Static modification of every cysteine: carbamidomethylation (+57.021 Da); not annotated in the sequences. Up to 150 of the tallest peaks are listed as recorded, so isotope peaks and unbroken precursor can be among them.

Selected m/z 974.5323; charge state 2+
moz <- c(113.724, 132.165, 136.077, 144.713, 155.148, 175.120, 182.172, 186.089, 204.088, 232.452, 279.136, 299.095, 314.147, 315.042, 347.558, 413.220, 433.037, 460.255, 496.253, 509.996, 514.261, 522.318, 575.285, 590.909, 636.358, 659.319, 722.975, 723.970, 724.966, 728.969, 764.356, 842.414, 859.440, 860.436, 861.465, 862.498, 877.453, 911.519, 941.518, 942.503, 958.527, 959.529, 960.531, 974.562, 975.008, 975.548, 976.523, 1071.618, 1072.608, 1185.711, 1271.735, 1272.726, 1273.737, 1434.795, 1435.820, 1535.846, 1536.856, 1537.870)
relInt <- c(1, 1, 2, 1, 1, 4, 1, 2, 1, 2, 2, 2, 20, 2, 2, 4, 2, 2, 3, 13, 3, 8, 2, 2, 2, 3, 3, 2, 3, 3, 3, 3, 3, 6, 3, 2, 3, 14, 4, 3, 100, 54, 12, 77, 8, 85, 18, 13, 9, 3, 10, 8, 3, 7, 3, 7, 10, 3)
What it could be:
  NAQVTYSLLPPQNPHLR (almost certain)
Modifications: none
Elemental formula: C87H138N26O25
Intensity explained: 50%
Cleavages seen: 12 of 16
Protein: Protocadherin beta-5 (PCDHB5, Q9Y5E4)
Assigned peaks: 958.527 = y8, 959.529 = y8+i, 314.147 = b3, 1071.618 = y9, 960.531 = y8+2i, 1271.735 = y11, 1536.856 = y13+i, 522.318 = y4, 1434.795 = y12, 1535.846 = y13, 860.436 = b8-NH3, 941.518 = y8-NH3, 175.120 = y1, 413.220 = b4, 1537.870 = y13+2i, 659.319 = b6-H2O, 764.356 = b7, 877.453 = b8, 496.253 = b5-H2O, 859.440 = b8-H2O, 861.465 = y7, 514.261 = b5, 636.358 = y5, 186.089 = b2, 136.077 = Imm-Y

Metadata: Species of origin: Homo sapiens. Fragmentation method: HCD.